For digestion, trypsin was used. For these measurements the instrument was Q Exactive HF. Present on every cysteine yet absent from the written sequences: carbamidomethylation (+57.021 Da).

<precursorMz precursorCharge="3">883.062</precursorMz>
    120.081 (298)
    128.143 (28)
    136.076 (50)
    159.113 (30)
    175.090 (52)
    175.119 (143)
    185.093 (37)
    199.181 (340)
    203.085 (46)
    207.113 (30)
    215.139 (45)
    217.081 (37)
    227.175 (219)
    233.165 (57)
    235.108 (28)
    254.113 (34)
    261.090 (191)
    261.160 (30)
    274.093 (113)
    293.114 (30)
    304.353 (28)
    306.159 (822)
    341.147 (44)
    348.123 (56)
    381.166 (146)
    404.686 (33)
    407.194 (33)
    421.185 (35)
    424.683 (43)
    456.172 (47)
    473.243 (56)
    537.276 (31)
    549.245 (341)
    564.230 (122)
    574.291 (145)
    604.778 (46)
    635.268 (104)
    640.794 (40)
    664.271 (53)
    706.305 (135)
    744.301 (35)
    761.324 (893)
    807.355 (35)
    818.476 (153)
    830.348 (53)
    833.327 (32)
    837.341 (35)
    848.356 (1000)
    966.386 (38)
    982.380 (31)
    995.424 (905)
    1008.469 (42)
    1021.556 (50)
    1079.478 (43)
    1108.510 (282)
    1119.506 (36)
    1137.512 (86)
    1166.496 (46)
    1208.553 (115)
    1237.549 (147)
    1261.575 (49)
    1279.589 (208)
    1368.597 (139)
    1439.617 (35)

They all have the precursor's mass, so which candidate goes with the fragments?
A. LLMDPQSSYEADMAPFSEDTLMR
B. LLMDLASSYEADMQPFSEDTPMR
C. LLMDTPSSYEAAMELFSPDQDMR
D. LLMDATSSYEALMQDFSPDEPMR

The answer is C, LLMDTPSSYEAAMELFSPDQDMR. Series b and y, matched ions: 4 for A, 5 for B, 21 for C and 4 for D.

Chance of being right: 99%
Ions assigned:
120.08,F immonium
136.08,Y immonium
175.09,AM-CO internal
175.12,y1
185.09,PS internal
199.18,a2
203.09,AM internal
207.11,FS-CO internal
217.08,DT internal
227.18,b2
233.17,LF-CO internal
235.11,FS internal
261.09,ME internal
261.16,LF internal
293.11,YE internal
306.16,y2
341.15,PDQ internal
348.12,MDT internal
381.17,y6++
421.19,y3
424.68,y7++
456.17,PDQD internal
473.24,b4
549.25,y4
564.23,PSSYE internal
574.29,b5
635.27,PSSYEA internal
664.27,y5
744.30,y6-NH3
761.32,y6
830.35,y7-H2O
848.36,y7
995.42,y8
1008.47,b9
1108.51,y9
1119.51,b10-H2O
1137.51,b10
1208.55,b11
1237.55,y10
1261.58,b12-H2O
1279.59,b12
1368.60,y11
1439.62,y12